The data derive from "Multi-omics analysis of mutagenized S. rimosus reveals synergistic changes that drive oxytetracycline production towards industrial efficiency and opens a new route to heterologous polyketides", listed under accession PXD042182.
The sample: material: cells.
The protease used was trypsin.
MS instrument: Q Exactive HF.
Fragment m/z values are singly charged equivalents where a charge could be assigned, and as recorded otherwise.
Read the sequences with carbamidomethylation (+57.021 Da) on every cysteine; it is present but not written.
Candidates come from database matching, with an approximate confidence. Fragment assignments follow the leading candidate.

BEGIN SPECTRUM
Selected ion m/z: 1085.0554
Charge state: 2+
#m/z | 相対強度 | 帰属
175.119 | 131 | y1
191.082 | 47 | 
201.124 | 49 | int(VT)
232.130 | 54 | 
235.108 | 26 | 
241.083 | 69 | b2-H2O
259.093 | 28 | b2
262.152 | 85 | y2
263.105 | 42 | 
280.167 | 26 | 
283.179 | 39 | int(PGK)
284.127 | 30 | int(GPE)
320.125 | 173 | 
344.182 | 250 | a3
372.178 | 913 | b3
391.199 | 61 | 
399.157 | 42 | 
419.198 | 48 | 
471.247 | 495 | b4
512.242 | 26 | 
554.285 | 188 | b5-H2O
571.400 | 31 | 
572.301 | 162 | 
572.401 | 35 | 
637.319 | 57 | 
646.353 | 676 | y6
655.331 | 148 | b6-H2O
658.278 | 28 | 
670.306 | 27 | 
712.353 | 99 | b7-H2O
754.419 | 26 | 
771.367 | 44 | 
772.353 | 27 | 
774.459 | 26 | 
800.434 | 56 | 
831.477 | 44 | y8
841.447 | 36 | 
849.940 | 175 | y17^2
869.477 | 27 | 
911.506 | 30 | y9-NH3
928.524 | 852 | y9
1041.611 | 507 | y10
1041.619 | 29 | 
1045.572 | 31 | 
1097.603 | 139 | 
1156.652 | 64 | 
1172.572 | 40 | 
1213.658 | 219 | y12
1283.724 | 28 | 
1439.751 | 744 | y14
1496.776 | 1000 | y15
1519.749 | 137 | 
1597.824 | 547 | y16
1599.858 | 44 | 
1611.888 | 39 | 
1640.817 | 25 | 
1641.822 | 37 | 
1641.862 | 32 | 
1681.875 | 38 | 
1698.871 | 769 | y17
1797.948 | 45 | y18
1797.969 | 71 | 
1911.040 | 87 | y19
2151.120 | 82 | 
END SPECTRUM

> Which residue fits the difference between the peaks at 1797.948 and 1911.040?
They sit 113.092 apart, and that matches leucine or isoleucine (L/I) (residue mass 113.084).

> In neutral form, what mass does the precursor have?
It is 2168.096 Da, since (m/z − 1.00728) × 2 gives that value.

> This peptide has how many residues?
Residues: 21.

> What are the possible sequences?
[+42.0106]-TDLVTTGPEGDLPGKPTSVSR
Conf.: 99%
Alternatives: n/a